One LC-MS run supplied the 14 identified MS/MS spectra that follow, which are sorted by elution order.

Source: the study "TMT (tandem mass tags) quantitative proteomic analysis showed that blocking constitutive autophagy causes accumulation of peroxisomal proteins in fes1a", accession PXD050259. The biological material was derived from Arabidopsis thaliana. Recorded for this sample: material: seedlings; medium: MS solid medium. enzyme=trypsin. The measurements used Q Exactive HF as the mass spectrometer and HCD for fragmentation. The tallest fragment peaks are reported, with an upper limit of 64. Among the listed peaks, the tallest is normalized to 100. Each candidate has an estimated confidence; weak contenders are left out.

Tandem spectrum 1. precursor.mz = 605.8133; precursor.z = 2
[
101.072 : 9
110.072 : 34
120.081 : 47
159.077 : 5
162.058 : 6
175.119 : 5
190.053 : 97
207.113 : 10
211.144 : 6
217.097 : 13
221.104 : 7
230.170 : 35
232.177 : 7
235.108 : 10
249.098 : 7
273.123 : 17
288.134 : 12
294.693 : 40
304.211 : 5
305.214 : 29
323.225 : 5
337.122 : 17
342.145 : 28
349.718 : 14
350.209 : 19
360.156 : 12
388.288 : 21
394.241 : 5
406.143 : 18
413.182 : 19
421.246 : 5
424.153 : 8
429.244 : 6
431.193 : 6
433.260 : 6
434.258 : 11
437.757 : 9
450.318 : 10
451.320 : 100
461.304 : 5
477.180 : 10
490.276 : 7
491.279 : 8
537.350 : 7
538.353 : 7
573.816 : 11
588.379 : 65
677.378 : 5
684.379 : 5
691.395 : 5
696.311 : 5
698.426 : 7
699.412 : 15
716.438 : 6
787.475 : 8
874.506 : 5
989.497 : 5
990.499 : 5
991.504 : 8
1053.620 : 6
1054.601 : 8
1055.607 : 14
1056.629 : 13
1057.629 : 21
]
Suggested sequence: [+42.0106]-M[+15.9949]FSAQHK[+304.2071] (almost certain)
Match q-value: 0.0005
Neutral mass: 1209.612 Da
Fragment ions: imm Q = 101.07, imm H = 110.07, imm F = 120.08, internal-SA = 159.08, a1+ = 162.06, b1+ = 190.05, internal-FS-CO = 207.11, internal-FS-H2O = 217.10, internal-FS = 235.11, b2-CH4SO+ = 273.12, intact tag = 305.21, b2+ = 337.12, b3-CH4SO+ = 360.16, y4++ = 394.24, b3-H2O+ = 406.14, b3+ = 424.15, y5-NH3++ = 429.24, b4-CH4SO+ = 431.19, y5++ = 437.76, y1+ = 451.32, b4-H2O+ = 477.18, precursor-CH4SO++ = 573.82, y2+ = 588.38, b6-CH4SO+ = 696.31, y3-H2O+ = 698.43, y3-NH3+ = 699.41, y3+ = 716.44, y4+ = 787.48, y5+ = 874.51

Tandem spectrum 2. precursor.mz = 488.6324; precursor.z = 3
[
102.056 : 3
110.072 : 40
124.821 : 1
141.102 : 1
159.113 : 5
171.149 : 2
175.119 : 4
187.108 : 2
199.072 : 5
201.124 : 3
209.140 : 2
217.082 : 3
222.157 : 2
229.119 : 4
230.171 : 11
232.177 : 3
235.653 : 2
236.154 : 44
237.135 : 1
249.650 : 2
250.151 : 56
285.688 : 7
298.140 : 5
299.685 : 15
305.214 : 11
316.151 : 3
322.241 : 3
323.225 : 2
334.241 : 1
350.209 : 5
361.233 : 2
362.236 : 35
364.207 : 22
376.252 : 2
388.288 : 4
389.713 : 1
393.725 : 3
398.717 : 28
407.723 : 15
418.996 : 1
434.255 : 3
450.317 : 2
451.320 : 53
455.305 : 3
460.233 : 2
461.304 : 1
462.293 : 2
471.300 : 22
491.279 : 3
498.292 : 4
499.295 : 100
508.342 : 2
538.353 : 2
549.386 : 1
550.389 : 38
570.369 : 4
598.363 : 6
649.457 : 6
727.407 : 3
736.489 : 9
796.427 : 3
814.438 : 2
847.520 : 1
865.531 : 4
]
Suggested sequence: [+304.2071]-GHVESVVK[+304.2071] with an M+1 precursor (highly likely); else [+304.2071]-GHVSTQVK[+304.2071] (less likely)
Another sequence also explains some of the peaks.
Neutral mass: 1462.875 Da (M+1 peak)
Fragment ions, taking the likeliest candidate: imm E = 102.06, imm H = 110.07, internal-SV-CO = 159.11, internal-SV = 187.11, internal-ES-H2O = 199.07, internal-VE-CO = 201.12, internal-HV-CO = 209.14, internal-ES = 217.08, internal-VE = 229.12, internal-HV = 237.14, b2++ = 250.15, internal-VES-H2O = 298.14, b3++ = 299.69, intact tag = 305.21, internal-VES = 316.15, a1+ = 334.24, b1+ = 362.24, b4++ = 364.21, b5-H2O++ = 398.72, b5++ = 407.72, y1+ = 451.32, a2+ = 471.30, b2+ = 499.30, y2+ = 550.39, a3+ = 570.37, b3+ = 598.36, y3+ = 649.46, b4+ = 727.41, y4+ = 736.49, b5-H2O+ = 796.43, b5+ = 814.44, y5-H2O+ = 847.52, y5+ = 865.53

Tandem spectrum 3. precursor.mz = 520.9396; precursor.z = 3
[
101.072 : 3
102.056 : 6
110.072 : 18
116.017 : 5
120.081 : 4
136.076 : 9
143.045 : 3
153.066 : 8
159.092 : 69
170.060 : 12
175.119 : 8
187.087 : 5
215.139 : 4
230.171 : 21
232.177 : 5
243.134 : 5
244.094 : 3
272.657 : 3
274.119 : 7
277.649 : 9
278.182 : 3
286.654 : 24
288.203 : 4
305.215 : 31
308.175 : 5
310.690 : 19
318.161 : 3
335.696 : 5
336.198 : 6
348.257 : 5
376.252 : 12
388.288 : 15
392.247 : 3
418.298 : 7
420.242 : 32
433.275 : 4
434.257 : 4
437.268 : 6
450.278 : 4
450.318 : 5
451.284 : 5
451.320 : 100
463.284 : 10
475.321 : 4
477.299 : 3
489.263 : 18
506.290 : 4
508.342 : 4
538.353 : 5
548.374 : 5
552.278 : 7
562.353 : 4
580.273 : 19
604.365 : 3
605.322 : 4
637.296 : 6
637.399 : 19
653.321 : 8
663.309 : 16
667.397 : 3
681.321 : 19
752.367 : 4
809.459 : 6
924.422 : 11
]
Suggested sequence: [+304.2071]-DC[+57.0215]TAGDWK[+304.2071] (almost certain)
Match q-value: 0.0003
Neutral mass: 1559.797 Da
Fragment ions: imm W = 159.09, internal-AGD = 244.09, intact tag = 305.22, y2-NH3++ = 310.69, a1+ = 392.25, b1+ = 420.24, y1+ = 451.32, a2+ = 552.28, b2+ = 580.27, y2+ = 637.40, a3+ = 653.32, b3-H2O+ = 663.31, b3+ = 681.32

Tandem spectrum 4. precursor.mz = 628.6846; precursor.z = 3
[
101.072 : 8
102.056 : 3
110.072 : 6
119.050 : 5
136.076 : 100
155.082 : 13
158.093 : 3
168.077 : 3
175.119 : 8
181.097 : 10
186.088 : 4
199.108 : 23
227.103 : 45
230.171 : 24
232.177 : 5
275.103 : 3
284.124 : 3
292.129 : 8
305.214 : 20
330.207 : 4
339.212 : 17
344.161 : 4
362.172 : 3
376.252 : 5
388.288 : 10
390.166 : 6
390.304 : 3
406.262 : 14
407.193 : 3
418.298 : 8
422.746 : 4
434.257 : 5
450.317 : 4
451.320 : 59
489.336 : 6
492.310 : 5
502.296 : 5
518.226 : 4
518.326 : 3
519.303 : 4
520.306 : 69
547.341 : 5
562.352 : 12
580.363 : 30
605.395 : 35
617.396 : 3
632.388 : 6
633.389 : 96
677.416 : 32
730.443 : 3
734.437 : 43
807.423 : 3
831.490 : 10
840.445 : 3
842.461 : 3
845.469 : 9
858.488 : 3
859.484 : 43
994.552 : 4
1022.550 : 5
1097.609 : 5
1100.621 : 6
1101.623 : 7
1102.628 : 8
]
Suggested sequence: [+304.2071]-TNLPEYQGPEK[+304.2071] (almost certain)
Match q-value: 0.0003
Neutral mass: 1883.032 Da
Fragment ions: imm Q = 101.07, imm E = 102.06, imm Y = 136.08, internal-GP = 155.08, internal-QG-CO = 158.09, internal-QG = 186.09, internal-PE-CO = 199.11, internal-PE = 227.10, internal-GPE = 284.12, internal-YQ = 292.13, intact tag = 305.21, y3-H2O++ = 330.21, y3++ = 339.21, internal-PEY = 390.17, b1+ = 406.26, y5-H2O++ = 422.75, y1+ = 451.32, a2+ = 492.31, b2-H2O+ = 502.30, internal-PEYQ = 518.23, b2+ = 520.31, y2-H2O+ = 562.35, y2+ = 580.36, a3+ = 605.40, b3+ = 633.39, y3+ = 677.42, b4+ = 730.44, y4+ = 734.44, a5+ = 831.49, b5-NH3+ = 842.46, y5-NH3+ = 845.47, b5+ = 859.48, a6+ = 994.55, b6+ = 1022.55

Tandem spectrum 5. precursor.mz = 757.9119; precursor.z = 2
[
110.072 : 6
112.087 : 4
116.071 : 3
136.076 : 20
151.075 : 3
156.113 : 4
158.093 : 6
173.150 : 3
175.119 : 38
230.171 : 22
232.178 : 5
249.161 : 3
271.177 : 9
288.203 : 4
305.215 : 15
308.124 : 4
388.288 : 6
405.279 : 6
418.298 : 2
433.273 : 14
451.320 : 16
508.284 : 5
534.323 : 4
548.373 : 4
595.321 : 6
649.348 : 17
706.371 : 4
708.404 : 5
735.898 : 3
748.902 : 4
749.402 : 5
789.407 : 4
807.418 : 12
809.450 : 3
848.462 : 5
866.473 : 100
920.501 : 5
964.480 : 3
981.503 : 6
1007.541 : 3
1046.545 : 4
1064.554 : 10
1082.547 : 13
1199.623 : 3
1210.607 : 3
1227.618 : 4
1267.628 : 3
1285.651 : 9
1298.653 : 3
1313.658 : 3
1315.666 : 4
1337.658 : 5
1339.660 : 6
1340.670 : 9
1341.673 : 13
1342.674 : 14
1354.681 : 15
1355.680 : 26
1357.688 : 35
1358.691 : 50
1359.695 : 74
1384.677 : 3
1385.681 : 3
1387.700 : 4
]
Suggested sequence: [+304.2071]-QTDGTLSGYIR (almost certain)
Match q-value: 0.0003
Neutral mass: 1513.809 Da
Fragment ions: imm R-NH3 = 112.09, imm Y = 136.08, y1-NH3+ = 158.09, y1+ = 175.12, y2-NH3+ = 271.18, y2+ = 288.20, intact tag = 305.22, internal-SGY = 308.12, a1+ = 405.28, b1+ = 433.27, y4+ = 508.28, b2+ = 534.32, y5+ = 595.32, b3+ = 649.35, b4+ = 706.37, y6+ = 708.40, precursor-H2O++ = 748.90, precursor-NH3++ = 749.40, b5-H2O+ = 789.41, b5+ = 807.42, y7+ = 809.45, y8-H2O+ = 848.46, y8+ = 866.47, b6+ = 920.50, y9-NH3+ = 964.48, y9+ = 981.50, b7+ = 1007.54, b8-H2O+ = 1046.55, b8+ = 1064.55, y10+ = 1082.55, a9+ = 1199.62, b9+ = 1227.62

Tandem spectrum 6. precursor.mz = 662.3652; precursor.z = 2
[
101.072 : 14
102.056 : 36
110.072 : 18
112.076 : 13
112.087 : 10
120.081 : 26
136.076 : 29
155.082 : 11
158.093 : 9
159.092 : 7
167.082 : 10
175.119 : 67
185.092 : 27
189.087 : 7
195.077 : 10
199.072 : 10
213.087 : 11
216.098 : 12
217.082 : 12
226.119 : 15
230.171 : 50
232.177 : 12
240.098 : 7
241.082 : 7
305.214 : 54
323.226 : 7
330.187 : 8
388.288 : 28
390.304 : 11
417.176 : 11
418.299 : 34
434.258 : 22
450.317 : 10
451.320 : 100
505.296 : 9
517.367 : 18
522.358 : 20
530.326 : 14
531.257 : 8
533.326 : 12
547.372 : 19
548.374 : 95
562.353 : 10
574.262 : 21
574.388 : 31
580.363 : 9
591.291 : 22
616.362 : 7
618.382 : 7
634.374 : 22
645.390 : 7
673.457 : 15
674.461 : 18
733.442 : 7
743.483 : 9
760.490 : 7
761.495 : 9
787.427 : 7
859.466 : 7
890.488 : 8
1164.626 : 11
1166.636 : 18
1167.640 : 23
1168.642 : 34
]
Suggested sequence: [+304.2071]-EVTVPGFDR (almost certain)
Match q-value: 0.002
Neutral mass: 1322.716 Da
Fragment ions: imm E = 102.06, imm R-NH3 = 112.09, imm F = 120.08, y1-NH3+ = 158.09, y1+ = 175.12, intact tag = 305.21, b1+ = 434.26, b2+ = 533.33, y5-NH3+ = 574.26, y5+ = 591.29, b3-H2O+ = 616.36, b3+ = 634.37, b4+ = 733.44

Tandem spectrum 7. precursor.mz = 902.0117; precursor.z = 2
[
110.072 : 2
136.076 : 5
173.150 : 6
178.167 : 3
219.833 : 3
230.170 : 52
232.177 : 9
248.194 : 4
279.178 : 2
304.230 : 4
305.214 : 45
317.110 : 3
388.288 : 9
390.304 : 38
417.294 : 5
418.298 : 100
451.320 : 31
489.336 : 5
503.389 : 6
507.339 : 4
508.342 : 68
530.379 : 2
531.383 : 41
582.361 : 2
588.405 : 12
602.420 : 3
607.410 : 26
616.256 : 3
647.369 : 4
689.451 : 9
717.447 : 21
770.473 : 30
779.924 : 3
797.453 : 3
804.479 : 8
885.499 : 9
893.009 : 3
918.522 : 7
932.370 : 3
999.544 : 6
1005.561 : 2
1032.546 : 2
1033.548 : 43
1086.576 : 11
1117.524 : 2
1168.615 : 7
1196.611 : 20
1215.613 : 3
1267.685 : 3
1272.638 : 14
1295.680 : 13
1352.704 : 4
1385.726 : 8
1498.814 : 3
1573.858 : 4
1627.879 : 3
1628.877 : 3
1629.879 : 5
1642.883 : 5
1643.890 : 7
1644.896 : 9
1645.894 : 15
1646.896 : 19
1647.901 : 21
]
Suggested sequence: [+304.2071]-LIGESNDYVGK[+304.2071] (almost certain)
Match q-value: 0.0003
Neutral mass: 1802.009 Da
Fragment ions: imm Y = 136.08, intact tag = 305.21, internal-SND = 317.11, a1+ = 390.30, b1+ = 418.30, y1+ = 451.32, a2+ = 503.39, y2+ = 508.34, b2+ = 531.38, b3+ = 588.41, y3+ = 607.41, a4+ = 689.45, b4+ = 717.45, y4+ = 770.47, b5+ = 804.48, y5+ = 885.50, precursor-H2O++ = 893.01, b6+ = 918.52, y6+ = 999.54, b7+ = 1033.55, y7+ = 1086.58, a8+ = 1168.62, b8+ = 1196.61, y8+ = 1215.61, a9+ = 1267.69, y9+ = 1272.64, b9+ = 1295.68, b10+ = 1352.70, y10+ = 1385.73

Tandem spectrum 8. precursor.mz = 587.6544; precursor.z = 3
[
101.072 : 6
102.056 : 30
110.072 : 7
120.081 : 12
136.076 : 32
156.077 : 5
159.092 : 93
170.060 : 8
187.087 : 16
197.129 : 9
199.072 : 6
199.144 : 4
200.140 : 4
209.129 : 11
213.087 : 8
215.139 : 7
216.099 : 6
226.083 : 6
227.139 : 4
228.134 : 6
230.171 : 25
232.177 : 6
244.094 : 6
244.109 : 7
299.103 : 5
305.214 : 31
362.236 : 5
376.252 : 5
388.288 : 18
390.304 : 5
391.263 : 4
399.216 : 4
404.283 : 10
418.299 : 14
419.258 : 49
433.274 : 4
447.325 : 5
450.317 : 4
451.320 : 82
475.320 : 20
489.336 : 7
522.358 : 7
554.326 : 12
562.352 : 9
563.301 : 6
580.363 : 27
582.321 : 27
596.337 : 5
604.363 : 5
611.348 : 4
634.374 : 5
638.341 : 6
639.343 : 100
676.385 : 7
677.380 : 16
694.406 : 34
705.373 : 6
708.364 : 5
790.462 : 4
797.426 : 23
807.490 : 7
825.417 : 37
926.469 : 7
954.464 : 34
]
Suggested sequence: [+304.2071]-NYGWEINEK[+304.2071] (almost certain)
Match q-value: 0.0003
Neutral mass: 1759.941 Da
Fragment ions: imm E = 102.06, imm Y = 136.08, imm W = 159.09, internal-IN-CO = 200.14, internal-NE-CO = 216.10, internal-NE-H2O = 226.08, internal-IN = 228.13, internal-NE = 244.09, internal-GW = 244.11, intact tag = 305.21, a1+ = 391.26, b1+ = 419.26, y1+ = 451.32, a2+ = 554.33, y2-H2O+ = 562.35, y2+ = 580.36, b2+ = 582.32, a3+ = 611.35, b3+ = 639.34, y3-NH3+ = 677.38, y3+ = 694.41, y4-NH3+ = 790.46, a4+ = 797.43, y4+ = 807.49, b4+ = 825.42, a5+ = 926.47, b5+ = 954.46

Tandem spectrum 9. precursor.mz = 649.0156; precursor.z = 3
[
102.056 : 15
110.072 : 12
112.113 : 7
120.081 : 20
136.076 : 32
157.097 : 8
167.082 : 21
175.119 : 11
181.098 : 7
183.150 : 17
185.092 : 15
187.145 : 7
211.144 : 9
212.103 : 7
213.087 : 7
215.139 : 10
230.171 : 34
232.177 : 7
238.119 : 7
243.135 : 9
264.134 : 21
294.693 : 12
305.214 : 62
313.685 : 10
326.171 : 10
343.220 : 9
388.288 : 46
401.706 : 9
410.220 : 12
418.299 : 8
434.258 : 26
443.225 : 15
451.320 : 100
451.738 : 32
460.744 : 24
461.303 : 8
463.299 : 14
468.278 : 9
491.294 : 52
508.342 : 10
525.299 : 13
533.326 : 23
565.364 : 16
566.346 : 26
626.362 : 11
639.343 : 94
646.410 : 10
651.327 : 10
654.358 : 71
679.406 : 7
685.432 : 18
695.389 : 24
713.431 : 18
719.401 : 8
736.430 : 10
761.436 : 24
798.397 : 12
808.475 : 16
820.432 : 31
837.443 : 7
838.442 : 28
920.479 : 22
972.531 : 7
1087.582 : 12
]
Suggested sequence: [+304.2071]-WYPSIEEGNNK[+304.2071] (almost certain)
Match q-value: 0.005
Neutral mass: 1944.025 Da
Fragment ions: imm E = 102.06, imm Y = 136.08, intact tag = 305.21, y1+ = 451.32, a1+ = 463.30, b1+ = 491.29, y2+ = 565.36, a2+ = 626.36, b2+ = 654.36, y3+ = 679.41, y4-NH3+ = 719.40, y4+ = 736.43, b4-H2O+ = 820.43, b4+ = 838.44

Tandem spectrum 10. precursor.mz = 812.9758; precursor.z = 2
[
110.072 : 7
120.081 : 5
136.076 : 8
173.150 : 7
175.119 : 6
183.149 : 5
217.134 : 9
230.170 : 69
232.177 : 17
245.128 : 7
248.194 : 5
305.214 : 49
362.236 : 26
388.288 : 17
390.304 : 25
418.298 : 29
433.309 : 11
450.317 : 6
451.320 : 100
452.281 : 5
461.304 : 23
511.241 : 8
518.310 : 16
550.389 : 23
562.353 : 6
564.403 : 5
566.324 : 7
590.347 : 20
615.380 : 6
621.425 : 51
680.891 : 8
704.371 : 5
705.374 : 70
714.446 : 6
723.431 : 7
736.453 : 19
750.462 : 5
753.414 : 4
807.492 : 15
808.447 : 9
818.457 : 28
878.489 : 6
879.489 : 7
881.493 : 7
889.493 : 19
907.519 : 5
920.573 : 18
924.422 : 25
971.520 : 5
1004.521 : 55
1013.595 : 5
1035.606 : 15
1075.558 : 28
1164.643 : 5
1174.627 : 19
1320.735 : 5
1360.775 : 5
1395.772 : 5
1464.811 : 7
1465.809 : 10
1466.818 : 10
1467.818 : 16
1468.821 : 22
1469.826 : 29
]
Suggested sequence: [+304.2071]-GVEDLADAVK[+304.2071] (almost certain)
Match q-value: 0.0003
Neutral mass: 1623.937 Da
Fragment ions: intact tag = 305.21, b1+ = 362.24, a2+ = 433.31, y1+ = 451.32, y6-NH3++ = 452.28, b2+ = 461.30, y2+ = 550.39, a3+ = 562.35, b3+ = 590.35, y3+ = 621.43, b4+ = 705.37, y4+ = 736.45, y5+ = 807.49, b5+ = 818.46, b6+ = 889.49, y6+ = 920.57, b7+ = 1004.52, y7+ = 1035.61, b8+ = 1075.56, y8+ = 1164.64, b9+ = 1174.63

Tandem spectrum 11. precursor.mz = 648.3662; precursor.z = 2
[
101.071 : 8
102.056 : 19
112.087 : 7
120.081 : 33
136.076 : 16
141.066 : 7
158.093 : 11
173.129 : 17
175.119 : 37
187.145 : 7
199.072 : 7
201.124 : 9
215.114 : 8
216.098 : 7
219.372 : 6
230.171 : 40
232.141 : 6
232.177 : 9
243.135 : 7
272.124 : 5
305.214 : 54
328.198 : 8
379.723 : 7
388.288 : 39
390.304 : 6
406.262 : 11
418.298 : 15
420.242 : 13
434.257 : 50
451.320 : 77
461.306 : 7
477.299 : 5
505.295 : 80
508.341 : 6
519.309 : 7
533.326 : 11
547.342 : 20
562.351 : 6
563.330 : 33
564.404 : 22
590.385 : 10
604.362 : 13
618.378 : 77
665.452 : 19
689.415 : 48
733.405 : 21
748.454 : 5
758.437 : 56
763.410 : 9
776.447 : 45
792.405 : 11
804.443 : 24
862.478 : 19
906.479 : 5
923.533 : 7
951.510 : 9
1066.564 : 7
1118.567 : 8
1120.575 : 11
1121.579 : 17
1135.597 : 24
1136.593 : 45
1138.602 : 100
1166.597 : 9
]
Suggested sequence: [+304.2071]-EVAEAFLGR (almost certain)
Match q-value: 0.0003
Neutral mass: 1294.718 Da
Fragment ions: imm E = 102.06, imm R-NH3 = 112.09, imm F = 120.08, y1-NH3+ = 158.09, y1+ = 175.12, y2-NH3+ = 215.11, y2+ = 232.14, internal-AEA = 272.12, intact tag = 305.21, y3-NH3+ = 328.20, a1+ = 406.26, b1+ = 434.26, b2+ = 533.33, y5+ = 563.33, b3+ = 604.36, b4+ = 733.41, y7+ = 763.41, b5+ = 804.44, y8+ = 862.48, b6+ = 951.51
Likely also present: [+304.2071]-EALASLESQK[+304.2071]EETIK[+304.2071] (4+, m/z 647.88): y1+ = 451.32, b2+ = 505.30, y2+ = 564.40, b3+ = 618.38, y3+ = 665.45, b4+ = 689.42, b5+ = 776.45, y5+ = 923.53

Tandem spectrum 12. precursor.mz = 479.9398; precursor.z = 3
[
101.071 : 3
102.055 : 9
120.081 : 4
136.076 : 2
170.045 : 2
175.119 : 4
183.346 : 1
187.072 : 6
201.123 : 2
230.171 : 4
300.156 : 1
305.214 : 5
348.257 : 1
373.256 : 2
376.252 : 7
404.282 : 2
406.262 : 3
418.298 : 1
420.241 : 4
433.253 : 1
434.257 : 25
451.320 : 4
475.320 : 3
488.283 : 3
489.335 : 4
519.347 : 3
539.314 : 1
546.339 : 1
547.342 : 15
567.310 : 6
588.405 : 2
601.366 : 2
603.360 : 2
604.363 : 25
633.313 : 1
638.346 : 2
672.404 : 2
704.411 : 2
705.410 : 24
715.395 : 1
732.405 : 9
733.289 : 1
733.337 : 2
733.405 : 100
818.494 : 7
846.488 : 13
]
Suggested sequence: [+304.2071]-DFAQAIDVVR (highly likely)
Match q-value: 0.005
Neutral mass: 1436.798 Da
Fragment ions: imm Q = 101.07, imm F = 120.08, y1+ = 175.12, intact tag = 305.21, y3+ = 373.26, b1+ = 420.24, y4+ = 488.28, a2+ = 539.31, b2+ = 567.31, y5+ = 601.37, b3+ = 638.35, y6+ = 672.40

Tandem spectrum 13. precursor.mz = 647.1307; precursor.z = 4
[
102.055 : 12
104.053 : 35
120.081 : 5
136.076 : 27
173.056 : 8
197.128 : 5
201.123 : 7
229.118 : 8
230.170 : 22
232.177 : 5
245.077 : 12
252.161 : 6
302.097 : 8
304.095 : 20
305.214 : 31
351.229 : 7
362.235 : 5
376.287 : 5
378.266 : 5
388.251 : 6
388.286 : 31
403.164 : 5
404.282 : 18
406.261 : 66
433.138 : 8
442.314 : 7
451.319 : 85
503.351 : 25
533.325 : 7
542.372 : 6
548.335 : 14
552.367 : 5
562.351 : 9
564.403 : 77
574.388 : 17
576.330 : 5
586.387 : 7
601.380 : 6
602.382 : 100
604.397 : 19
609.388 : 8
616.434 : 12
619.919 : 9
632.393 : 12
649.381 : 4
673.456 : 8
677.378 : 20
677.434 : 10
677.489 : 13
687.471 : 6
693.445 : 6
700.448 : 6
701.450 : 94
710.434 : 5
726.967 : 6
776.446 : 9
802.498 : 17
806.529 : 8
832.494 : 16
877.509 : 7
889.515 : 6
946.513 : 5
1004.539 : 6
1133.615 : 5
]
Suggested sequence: [+304.2071]-TPVVMGDEVDK[+304.2071]EILK[+304.2071] (almost certain)
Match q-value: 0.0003
Neutral mass: 2584.494 Da
Fragment ions: imm E = 102.06, imm M = 104.05, internal-GD = 173.06, internal-PV = 197.13, internal-EV-CO = 201.12, internal-EV = 229.12, internal-DE = 245.08, internal-GDE = 302.10, internal-MGD = 304.10, intact tag = 305.21, a1+ = 378.27, internal-VMGD = 403.16, b1+ = 406.26, internal-MGDE = 433.14, y1+ = 451.32, internal-DK[+304.2071] = 548.34, internal-K[+304.2071]E = 562.35, y2+ = 564.40, a3+ = 574.39, b3+ = 602.38, y5++ = 619.92, a4+ = 673.46, internal-DK[+304.2071]E = 677.38, y6++ = 677.43, y3+ = 677.49, b4+ = 701.45, y7++ = 726.97, internal-EVDK[+304.2071] = 776.45, y4+ = 806.53, b5+ = 832.49, y10++ = 877.51, b6+ = 889.52, b7+ = 1004.54

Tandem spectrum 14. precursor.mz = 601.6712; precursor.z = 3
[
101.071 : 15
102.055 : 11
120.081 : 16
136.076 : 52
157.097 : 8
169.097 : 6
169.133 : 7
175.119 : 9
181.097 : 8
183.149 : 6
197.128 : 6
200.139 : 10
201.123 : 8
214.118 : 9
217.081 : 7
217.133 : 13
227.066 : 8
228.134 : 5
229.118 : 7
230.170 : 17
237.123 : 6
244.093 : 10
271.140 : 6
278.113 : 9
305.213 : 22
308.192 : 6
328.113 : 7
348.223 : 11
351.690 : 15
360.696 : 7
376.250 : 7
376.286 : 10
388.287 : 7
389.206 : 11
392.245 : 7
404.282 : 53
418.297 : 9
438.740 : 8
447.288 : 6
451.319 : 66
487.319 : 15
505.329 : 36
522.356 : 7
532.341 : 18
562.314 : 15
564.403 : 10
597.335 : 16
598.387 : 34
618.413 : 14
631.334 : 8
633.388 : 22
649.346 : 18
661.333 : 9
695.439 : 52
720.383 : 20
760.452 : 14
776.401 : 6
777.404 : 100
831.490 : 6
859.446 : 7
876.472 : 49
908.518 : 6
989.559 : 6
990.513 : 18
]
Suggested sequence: [+304.2071]-LNIDAPTIPM[+15.9949]ELR (highly likely)
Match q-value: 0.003
Neutral mass: 1801.992 Da
Fragment ions: imm E = 102.06, y1+ = 175.12, intact tag = 305.21, b1+ = 418.30, b2+ = 532.34, y5-CH4SO+ = 597.34, y5+ = 661.33, b4+ = 760.45, b5+ = 831.49, y8-CH4SO+ = 908.52